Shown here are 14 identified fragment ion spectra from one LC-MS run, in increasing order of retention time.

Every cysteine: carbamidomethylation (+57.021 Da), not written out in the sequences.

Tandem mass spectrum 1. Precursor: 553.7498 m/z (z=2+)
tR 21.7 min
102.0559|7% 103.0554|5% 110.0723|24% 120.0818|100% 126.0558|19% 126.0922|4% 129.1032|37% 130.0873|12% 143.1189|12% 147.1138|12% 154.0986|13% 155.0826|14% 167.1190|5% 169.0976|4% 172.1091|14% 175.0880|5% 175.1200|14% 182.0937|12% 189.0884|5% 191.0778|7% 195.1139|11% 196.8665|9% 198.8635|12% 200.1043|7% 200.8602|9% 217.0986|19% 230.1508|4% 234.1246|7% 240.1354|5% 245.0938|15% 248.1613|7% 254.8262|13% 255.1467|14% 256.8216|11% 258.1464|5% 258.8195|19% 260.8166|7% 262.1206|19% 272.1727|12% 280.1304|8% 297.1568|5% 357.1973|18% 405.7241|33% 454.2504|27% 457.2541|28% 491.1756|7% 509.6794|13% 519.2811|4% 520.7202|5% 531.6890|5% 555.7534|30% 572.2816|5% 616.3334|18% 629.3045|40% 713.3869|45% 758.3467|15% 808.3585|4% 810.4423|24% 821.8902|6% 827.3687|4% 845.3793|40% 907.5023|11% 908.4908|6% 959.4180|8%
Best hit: FNSEGDGQPR
Reliability: 99%
Protein match: Mitochondrial inner membrane magnesium transporter LPE10 (LPE10, Q59S85); Observed mass: 1105.485 Da
Matched peaks: y1 = 175.12 | y2 = 272.17 | y4 = 457.25 | y5 = 572.28 | y6 = 629.30 | y7 = 758.35 | y8 = 845.38 | y9 = 959.42 | b2 = 262.12 | y2-NH3 = 255.15 | y8-H2O = 827.37 | b2-NH3 = 245.09 | a2 = 234.12 | Imm-E = 102.06 | Imm-F = 120.08

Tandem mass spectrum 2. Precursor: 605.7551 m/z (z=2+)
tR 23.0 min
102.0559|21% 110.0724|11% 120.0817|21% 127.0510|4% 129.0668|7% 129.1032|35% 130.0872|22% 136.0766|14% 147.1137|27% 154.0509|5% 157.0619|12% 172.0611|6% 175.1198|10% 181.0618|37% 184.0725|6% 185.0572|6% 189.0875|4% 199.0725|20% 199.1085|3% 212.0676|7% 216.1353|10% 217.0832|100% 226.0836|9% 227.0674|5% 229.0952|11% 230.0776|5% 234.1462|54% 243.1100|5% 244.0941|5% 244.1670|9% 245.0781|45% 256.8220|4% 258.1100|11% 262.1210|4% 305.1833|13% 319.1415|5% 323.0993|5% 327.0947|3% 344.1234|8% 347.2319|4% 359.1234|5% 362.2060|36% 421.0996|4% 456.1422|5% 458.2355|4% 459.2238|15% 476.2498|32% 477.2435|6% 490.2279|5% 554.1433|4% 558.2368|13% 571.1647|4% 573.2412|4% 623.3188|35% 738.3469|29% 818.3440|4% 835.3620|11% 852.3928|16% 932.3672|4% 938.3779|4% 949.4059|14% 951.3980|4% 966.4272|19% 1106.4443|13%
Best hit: DENNDFNGASK
Reliability: 99%
Protein match: Aminomethyltransferase (GCV1, A0A1D8PPW9); Observed mass: 1209.496 Da
Matched peaks: y1 = 147.11 | y2 = 234.15 | y3 = 305.18 | y4 = 362.21 | y5 = 476.25 | y6 = 623.32 | y7 = 738.35 | y8 = 852.39 | y9 = 966.43 | b2 = 245.08 | b3 = 359.12 | y1-H2O = 129.10 | y1-NH3 = 130.09 | y2-H2O = 216.14 | y5-H2O = 458.24 | y5-NH3 = 459.22 | y8-NH3 = 835.36 | y9-NH3 = 949.41 | b2-H2O = 227.07 | b4-NH3 = 456.14 | b5-NH3 = 571.16 | a2 = 217.08 | internal GA = 129.07 | internal EN-H2O = 226.08 | internal NN = 229.10 | internal ND = 230.08 | internal NGA = 243.11 | internal EN = 244.09 | internal FN = 262.12 | internal FNG = 319.14 | internal NND = 344.12 | Imm-E = 102.06 | Imm-F = 120.08

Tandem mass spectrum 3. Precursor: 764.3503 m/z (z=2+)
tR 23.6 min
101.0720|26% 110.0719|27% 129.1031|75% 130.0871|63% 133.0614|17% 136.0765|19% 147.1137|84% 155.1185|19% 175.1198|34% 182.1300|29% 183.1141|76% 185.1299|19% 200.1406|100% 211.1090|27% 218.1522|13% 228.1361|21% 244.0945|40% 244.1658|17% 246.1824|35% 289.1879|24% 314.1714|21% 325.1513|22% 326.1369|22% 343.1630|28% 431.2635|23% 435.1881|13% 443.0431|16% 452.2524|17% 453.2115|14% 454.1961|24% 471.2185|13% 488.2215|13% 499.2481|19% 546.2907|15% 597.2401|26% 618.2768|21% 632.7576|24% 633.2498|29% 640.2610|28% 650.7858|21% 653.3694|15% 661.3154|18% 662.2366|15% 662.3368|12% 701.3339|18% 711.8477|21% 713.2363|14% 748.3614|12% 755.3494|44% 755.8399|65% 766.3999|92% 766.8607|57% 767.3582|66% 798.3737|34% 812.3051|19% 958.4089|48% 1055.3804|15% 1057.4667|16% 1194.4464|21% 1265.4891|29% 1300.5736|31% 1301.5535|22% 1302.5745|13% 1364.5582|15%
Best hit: QVDQVCHDDNAVK
Reliability: 99%
Protein match: Methylenetetrahydrofolate reductase (NAD(P)H) (CAALFM_C210460CA, Q5A5S8); Observed mass: 1526.686 Da
Matched peaks: y1 = 147.11 | y2 = 246.18 | y4 = 431.26 | y5 = 546.29 | y6 = 661.32 | y7 = 798.37 | y8 = 958.41 | y9 = 1057.47 | y11 = 1300.57 | y11^2 = 650.79 | b2 = 228.14 | b3 = 343.16 | b4 = 471.22 | y1-H2O = 129.10 | y1-NH3 = 130.09 | b2-NH3 = 211.11 | b3-H2O = 325.15 | b3-NH3 = 326.14 | b4-H2O = 453.21 | b4-NH3 = 454.20 | b10-NH3 = 1194.45 | b10-H2O^2 = 597.24 | b11-NH3 = 1265.49 | b11-H2O^2 = 632.76 | b11-NH3^2 = 633.25 | b12-NH3 = 1364.56 | a1 = 101.07 | a2 = 200.14 | precursor-H2O^2 = 755.35 | precursor-NH3^2 = 755.84 | internal DQ = 244.09 | Imm-H = 110.07

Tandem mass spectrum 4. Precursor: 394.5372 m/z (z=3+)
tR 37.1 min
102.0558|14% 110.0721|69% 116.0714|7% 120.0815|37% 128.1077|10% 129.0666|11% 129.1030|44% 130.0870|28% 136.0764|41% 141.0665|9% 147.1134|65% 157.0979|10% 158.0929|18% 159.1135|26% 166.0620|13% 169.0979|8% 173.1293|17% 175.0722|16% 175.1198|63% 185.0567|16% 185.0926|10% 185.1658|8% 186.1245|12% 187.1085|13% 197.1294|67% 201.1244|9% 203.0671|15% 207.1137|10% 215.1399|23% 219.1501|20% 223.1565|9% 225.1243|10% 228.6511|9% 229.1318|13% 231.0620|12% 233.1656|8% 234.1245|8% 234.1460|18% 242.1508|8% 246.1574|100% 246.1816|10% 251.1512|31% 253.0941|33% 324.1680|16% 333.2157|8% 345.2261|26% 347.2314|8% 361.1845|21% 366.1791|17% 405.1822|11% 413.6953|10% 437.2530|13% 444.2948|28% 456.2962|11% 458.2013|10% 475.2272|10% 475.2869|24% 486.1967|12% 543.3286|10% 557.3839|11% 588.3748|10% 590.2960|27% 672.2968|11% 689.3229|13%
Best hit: ELLHDVNDAR
Reliability: 99%
Protein match: Mitochondrial 37S ribosomal protein MRP21 (MRP21, Q5A1Z1); Observed mass: 1180.590 Da
Matched peaks: y1 = 175.12 | y2 = 246.16 | y3 = 361.18 | y4 = 475.23 | y6 = 689.32 | y7^2 = 413.70 | y1-NH3 = 158.09 | y2-NH3 = 229.13 | y4-NH3 = 458.20 | y6-NH3 = 672.30 | y7-NH3^2 = 405.18 | b2-H2O = 225.12 | b5-H2O = 590.30 | a1 = 102.06 | a2 = 215.14 | internal LHD = 366.18 | Imm-H = 110.07

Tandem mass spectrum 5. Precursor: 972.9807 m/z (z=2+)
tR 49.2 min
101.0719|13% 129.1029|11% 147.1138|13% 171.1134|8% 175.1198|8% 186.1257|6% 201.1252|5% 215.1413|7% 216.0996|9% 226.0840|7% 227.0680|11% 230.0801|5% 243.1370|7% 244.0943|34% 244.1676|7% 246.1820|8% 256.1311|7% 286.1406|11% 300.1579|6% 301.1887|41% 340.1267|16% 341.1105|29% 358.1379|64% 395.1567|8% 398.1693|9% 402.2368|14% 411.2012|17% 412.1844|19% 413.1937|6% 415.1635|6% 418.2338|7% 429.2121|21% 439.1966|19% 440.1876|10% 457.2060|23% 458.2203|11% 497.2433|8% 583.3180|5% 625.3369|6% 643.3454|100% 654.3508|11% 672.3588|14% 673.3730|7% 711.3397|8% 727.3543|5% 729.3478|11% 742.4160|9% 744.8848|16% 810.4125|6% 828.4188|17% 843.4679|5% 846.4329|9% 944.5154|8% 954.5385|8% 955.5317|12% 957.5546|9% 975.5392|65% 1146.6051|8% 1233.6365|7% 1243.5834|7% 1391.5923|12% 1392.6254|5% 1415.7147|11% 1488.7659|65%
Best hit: QDNVPGTSTTTTVPQGDVK
Reliability: 99%
Protein match: Sng4p (SNG4, A0A1D8PRC1); Observed mass: 1943.947 Da
Matched peaks: y1 = 147.11 | y2 = 246.18 | y4 = 418.23 | y6 = 643.35 | y7 = 742.42 | y8 = 843.47 | y9 = 944.52 | y11 = 1146.61 | y12 = 1233.64 | y15 = 1488.77 | y15^2 = 744.88 | b2 = 244.09 | b3 = 358.14 | b4 = 457.21 | y1-H2O = 129.10 | y6-H2O = 625.34 | b2-H2O = 226.08 | b2-NH3 = 227.07 | b3-H2O = 340.13 | b3-NH3 = 341.11 | b4-H2O = 439.20 | a1 = 101.07 | a2 = 216.10 | a4 = 429.21 | internal TV = 201.13 | internal DN = 230.08 | internal PGT = 256.13 | internal PQGD = 398.17

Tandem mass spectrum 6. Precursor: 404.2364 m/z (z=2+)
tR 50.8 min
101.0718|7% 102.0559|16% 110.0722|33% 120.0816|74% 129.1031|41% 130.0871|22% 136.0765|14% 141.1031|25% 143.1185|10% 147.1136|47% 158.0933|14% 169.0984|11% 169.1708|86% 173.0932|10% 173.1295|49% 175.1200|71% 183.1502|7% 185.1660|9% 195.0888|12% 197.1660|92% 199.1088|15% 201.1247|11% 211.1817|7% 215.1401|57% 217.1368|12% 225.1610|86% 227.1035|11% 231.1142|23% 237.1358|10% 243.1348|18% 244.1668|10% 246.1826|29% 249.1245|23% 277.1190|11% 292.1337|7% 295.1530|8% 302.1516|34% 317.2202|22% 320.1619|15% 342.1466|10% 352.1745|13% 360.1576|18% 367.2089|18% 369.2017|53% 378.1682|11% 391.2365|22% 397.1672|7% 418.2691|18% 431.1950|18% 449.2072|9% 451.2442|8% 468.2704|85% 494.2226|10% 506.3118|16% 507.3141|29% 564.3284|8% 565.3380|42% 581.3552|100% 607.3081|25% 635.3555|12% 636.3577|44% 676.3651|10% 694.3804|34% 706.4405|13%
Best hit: IEFTAVK
Reliability: 99%
Protein match: Xaa-Pro aminopeptidase (CAALFM_C200360CA, A0A1D8PG26); Observed mass: 806.458 Da
Matched peaks: y1 = 147.11 | y2 = 246.18 | y3 = 317.22 | y4 = 418.27 | y5 = 565.34 | y6 = 694.38 | b2 = 243.13 | y1-H2O = 129.10 | y1-NH3 = 130.09 | y4-NH3^2 = 201.12 | y6-H2O = 676.37 | a2 = 215.14 | internal FTA-H2O = 302.15 | internal FTA = 320.16 | internal EFT-H2O = 360.16 | internal EFT = 378.17 | internal EFTA = 449.21 | Imm-E = 102.06 | Imm-F = 120.08

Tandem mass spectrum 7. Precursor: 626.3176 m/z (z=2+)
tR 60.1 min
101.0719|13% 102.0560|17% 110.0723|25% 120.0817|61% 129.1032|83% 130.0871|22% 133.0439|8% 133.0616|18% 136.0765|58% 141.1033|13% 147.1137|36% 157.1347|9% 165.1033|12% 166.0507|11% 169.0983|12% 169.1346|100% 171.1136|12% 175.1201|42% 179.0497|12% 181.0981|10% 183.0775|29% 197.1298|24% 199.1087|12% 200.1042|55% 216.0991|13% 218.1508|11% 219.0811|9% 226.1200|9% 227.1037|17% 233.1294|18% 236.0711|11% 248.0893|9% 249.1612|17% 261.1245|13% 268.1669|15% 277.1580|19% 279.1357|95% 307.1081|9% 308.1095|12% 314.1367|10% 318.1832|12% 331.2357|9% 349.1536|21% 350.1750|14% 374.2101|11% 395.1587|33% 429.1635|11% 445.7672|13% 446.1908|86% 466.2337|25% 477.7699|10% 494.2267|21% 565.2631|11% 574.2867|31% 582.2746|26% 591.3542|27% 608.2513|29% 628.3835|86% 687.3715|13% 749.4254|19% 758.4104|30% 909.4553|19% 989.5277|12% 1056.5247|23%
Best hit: (-17.03)-QGEPVALKPTDN
Reliability: 99%
Protein match: Uncharacterized protein (CAALFM_C603130WA, A0A1D8PQ38); Observed mass: 1250.621 Da
Matched peaks: y1 = 133.06 | y2 = 248.09 | y4 = 446.19 | y5 = 574.29 | y6 = 687.37 | y7 = 758.41 | y9^2 = 477.77 | b4 = 395.16 | b5 = 494.23 | b6 = 565.26 | y4-NH3 = 429.16 | a5 = 466.23 | Imm-Q = 101.07 | Imm-E = 102.06

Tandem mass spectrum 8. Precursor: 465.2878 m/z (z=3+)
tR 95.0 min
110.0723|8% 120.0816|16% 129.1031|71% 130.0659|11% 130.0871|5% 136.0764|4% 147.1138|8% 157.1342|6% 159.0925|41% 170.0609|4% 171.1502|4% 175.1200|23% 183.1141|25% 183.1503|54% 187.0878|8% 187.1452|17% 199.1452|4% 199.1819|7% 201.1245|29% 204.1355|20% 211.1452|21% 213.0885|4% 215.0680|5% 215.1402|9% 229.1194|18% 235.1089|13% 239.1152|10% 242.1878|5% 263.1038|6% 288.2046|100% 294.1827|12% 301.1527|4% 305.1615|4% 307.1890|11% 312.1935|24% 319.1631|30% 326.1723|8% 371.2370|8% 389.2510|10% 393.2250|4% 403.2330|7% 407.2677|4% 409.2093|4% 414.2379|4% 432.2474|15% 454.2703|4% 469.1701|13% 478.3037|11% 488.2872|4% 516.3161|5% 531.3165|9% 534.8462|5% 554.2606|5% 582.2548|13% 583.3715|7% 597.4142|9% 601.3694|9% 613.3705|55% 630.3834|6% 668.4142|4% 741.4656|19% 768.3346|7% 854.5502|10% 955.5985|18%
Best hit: LDPITIKPIDIR
Reliability: 99%
Protein match: Cation-transporting ATPase (CAALFM_C202490CA, A0A1D8PGL4); Observed mass: 1392.842 Da
Matched peaks: y1 = 175.12 | y2 = 288.20 | y3 = 403.23 | y4 = 516.32 | y5 = 613.37 | y5^2 = 307.19 | y6 = 741.47 | y6^2 = 371.24 | y7 = 854.55 | y8 = 955.60 | y8^2 = 478.30 | y9^2 = 534.85 | y10^2 = 583.37 | y10^3 = 389.25 | b2 = 229.12 | b3 = 326.17 | b11-H2O^2 = 601.37 | a2 = 201.12 | internal PIT-H2O = 294.18 | internal PIT = 312.19 | internal KPID = 454.27

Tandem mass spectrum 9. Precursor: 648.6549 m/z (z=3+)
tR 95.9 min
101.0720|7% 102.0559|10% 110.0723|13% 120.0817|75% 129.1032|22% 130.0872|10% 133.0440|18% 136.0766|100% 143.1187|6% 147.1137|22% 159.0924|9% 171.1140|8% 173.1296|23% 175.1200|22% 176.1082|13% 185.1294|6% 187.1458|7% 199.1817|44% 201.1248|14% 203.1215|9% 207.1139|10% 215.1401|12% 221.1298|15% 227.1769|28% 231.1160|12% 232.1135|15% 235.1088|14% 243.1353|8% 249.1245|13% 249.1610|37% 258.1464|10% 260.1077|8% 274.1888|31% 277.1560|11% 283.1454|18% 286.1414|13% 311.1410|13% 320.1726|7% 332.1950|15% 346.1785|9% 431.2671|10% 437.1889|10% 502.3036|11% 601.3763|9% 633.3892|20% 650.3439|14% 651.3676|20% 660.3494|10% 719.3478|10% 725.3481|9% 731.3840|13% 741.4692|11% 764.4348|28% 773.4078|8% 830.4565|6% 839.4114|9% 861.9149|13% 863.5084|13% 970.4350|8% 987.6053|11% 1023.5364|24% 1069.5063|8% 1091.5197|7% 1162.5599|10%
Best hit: FTLEEVEEHVTVNQNR
Reliability: 90%
Protein match: Glutathione synthetase (GSH2, Q5A359); Observed mass: 1942.943 Da
Matched peaks: y1 = 175.12 | y6 = 731.38 | y7 = 830.46 | b2 = 249.12 | y14-H2O^2 = 839.41 | b2-H2O = 231.12 | a2 = 221.13 | Imm-Q = 101.07 | Imm-E = 102.06 | Imm-H = 110.07 | Imm-F = 120.08

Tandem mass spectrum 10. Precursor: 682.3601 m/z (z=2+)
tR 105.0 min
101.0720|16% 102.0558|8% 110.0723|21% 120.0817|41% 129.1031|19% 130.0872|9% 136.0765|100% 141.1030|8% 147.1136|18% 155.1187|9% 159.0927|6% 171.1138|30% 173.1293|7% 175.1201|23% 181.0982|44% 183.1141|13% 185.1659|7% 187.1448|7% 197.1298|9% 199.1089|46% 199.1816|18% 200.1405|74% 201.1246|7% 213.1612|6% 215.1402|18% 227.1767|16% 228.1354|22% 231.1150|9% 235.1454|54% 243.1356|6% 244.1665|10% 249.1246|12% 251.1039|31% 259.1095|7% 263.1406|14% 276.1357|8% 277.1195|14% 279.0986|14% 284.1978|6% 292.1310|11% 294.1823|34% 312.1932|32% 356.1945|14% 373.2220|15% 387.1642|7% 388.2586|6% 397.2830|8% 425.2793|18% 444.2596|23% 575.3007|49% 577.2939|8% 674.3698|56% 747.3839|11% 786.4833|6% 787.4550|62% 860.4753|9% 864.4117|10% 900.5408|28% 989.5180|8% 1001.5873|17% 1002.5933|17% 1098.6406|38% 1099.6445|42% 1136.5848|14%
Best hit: NIFEICQAAGIK
Reliability: 99%
Protein match: Small ribosomal subunit protein uS5m (CAALFM_C110470WA, A0A1D8PEV9); Observed mass: 1362.706 Da
Matched peaks: y1 = 147.11 | y4 = 388.26 | y6^2 = 294.18 | y7 = 747.38 | y8 = 860.48 | y9 = 989.52 | y10 = 1136.58 | b2 = 228.14 | y1-H2O = 129.10 | y1-NH3 = 130.09 | a2 = 200.14 | Imm-Q = 101.07 | Imm-E = 102.06 | Imm-F = 120.08
Looks chimeric with: VYPTILVMAPTR/2 at m/z 680.89, with y1 = 175.12 | b2 = 263.14 | y3 = 373.22 | y4 = 444.26 | y5 = 575.30 | y6 = 674.37 | b7 = 786.48 | y7 = 787.46 | y8 = 900.54 | y9 = 1001.59 | y10 = 1098.64

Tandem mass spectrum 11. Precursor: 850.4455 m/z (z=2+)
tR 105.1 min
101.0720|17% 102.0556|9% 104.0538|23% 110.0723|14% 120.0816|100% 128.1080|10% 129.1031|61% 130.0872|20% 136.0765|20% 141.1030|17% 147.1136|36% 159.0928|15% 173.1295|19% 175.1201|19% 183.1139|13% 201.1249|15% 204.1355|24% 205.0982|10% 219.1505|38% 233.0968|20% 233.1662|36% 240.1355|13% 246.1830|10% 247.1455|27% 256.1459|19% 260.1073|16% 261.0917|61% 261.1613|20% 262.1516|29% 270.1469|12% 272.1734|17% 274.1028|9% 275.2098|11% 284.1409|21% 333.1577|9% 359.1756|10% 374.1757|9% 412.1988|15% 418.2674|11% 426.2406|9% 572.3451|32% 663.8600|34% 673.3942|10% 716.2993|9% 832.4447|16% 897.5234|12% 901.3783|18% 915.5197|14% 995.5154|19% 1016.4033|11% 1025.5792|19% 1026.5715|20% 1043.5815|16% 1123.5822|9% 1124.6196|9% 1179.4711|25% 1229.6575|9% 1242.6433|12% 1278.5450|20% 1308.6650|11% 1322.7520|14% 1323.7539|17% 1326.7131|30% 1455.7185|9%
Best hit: MELPWQELTPAEKK
Reliability: 99%
Protein match: Cytochrome c oxidase subunit Va (COX5, Q5APK5); Observed mass: 1698.876 Da
Matched peaks: y1 = 147.11 | y2 = 275.21 | y5 = 572.35 | y6 = 673.39 | y8 = 915.52 | y9 = 1043.58 | y10 = 1229.66 | y11 = 1326.71 | y11^2 = 663.86 | b2 = 261.09 | b3 = 374.18 | y1-H2O = 129.10 | y1-NH3 = 130.09 | y9-H2O = 1025.58 | a2 = 233.10 | internal TPA = 270.15 | internal PWQ = 412.20 | internal PAEK = 426.24 | Imm-Q = 101.07 | Imm-E = 102.06 | Imm-M = 104.05 | Imm-W = 159.09

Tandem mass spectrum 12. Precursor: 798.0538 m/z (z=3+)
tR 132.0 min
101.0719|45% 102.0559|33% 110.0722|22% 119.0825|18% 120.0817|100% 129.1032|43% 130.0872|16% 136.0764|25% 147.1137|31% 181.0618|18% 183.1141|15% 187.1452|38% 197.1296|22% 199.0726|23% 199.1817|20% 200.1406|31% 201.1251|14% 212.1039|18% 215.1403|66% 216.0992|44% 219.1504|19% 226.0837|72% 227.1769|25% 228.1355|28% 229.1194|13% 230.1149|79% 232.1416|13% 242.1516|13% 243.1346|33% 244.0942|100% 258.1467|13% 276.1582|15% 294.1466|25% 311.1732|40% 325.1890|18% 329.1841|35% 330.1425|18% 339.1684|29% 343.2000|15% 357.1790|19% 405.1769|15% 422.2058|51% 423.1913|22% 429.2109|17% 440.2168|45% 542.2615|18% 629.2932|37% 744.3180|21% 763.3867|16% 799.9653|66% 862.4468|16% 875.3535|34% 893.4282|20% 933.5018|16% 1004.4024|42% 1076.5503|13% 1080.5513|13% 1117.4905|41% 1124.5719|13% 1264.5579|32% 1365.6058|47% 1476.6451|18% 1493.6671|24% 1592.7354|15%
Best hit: ENLTLTQVQTFLEMDSHEEK
Reliability: 99%
Protein match: Coatomer subunit delta (RET2, A0A1D8PND9); Observed mass: 2391.140 Da
Matched peaks: y1 = 147.11 | y2 = 276.16 | y4 = 542.26 | y5 = 629.29 | y6 = 744.32 | y7 = 875.35 | y8 = 1004.40 | y9 = 1117.49 | y10 = 1264.56 | y11 = 1365.61 | y12 = 1493.67 | y13 = 1592.74 | b2 = 244.09 | b3 = 357.18 | y1-H2O = 129.10 | y1-NH3 = 130.09 | y2-H2O = 258.15 | y12-NH3 = 1476.65 | b2-H2O = 226.08 | b3-H2O = 339.17 | b4-H2O = 440.22 | a1 = 102.06 | a2 = 216.10 | a3 = 329.18 | internal LT-CO = 187.15 | internal LT-H2O = 197.13 | internal NL-CO = 200.14 | internal TQ-H2O = 212.10 | internal LT = 215.14 | internal NL = 228.14 | internal TQ = 230.11 | internal LE = 243.13 | internal LTQ-H2O = 325.19 | internal LTQ = 343.20 | Imm-Q = 101.07 | Imm-H = 110.07 | Imm-F = 120.08

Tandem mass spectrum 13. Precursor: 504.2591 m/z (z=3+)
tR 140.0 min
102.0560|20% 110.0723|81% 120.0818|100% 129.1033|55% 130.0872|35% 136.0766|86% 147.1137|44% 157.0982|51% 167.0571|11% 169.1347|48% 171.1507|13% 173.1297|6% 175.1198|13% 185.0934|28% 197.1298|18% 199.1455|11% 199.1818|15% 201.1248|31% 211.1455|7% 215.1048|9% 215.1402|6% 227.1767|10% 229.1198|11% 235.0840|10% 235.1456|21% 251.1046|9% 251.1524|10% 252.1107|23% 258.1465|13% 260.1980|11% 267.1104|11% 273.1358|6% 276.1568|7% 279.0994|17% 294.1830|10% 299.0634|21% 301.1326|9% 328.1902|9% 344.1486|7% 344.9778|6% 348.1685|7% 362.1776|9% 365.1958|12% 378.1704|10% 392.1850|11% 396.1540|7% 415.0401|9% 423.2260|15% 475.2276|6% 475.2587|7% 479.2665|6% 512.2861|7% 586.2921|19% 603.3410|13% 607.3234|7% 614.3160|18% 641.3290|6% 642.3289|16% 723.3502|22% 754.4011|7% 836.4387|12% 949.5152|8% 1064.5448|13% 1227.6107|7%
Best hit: SPVYDLLHYFEK
Reliability: 99%
Protein match: Alpha-1,3-glucosyltransferase (ALG6, A0A1D8PTC1); Observed mass: 1509.755 Da
Matched peaks: y1 = 147.11 | y2 = 276.16 | y3 = 423.23 | y4 = 586.29 | y5 = 723.35 | y5^2 = 362.18 | y6 = 836.44 | y7 = 949.52 | y7^2 = 475.26 | y8 = 1064.54 | y9 = 1227.61 | y9^2 = 614.32 | b2 = 185.09 | y1-H2O = 129.10 | y1-NH3 = 130.09 | y2-H2O = 258.15 | a2 = 157.10 | internal PV-CO = 169.13 | internal PV = 197.13 | internal LL-CO = 199.18 | internal DL-CO = 201.12 | internal LL = 227.18 | internal DL = 229.12 | internal YD-CO = 251.10 | internal LH = 251.15 | internal HY-CO = 273.14 | internal YD = 279.10 | internal HY = 301.13 | internal VYD = 378.17 | internal YDL = 392.19 | internal DLLH = 479.27 | Imm-E = 102.06 | Imm-H = 110.07 | Imm-F = 120.08 | Imm-Y = 136.08

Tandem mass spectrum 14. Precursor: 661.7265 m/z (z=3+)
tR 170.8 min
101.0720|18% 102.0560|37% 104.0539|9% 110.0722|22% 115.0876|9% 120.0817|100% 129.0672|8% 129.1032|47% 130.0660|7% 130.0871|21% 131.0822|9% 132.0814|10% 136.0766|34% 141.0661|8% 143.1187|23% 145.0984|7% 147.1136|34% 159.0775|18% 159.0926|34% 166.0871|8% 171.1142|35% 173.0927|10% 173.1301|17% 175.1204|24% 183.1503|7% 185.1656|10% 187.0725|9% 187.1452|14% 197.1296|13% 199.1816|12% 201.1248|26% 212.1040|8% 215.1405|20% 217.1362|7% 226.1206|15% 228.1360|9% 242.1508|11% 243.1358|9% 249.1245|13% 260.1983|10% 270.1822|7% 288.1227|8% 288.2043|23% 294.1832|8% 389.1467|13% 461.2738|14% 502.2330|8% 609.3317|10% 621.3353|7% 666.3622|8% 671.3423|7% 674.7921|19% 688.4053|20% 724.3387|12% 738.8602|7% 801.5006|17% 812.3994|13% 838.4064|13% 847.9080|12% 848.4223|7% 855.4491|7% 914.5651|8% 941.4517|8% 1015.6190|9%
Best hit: VAVATNDLALTLINLSNLK
Reliability: 99%
Protein match: Guanine nucleotide-exchange factor SEC12 (SEC12, A0A1D8PPP9); Observed mass: 1982.158 Da
Matched peaks: y1 = 147.11 | y2 = 260.20 | y4 = 461.27 | y6 = 688.41 | y8 = 914.57 | y9 = 1015.62 | b2 = 171.11 | b3 = 270.18 | b7 = 671.34 | b9 = 855.45 | y1-H2O = 129.10 | y1-NH3 = 130.09 | a2 = 143.12

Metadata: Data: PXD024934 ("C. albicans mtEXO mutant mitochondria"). The sample was obtained from Candida albicans. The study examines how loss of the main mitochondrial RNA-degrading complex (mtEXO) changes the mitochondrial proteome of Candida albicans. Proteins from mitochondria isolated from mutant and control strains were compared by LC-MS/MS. Protease: trypsin. The spectra come from LTQ Orbitrap Elite, and fragmentation was by HCD.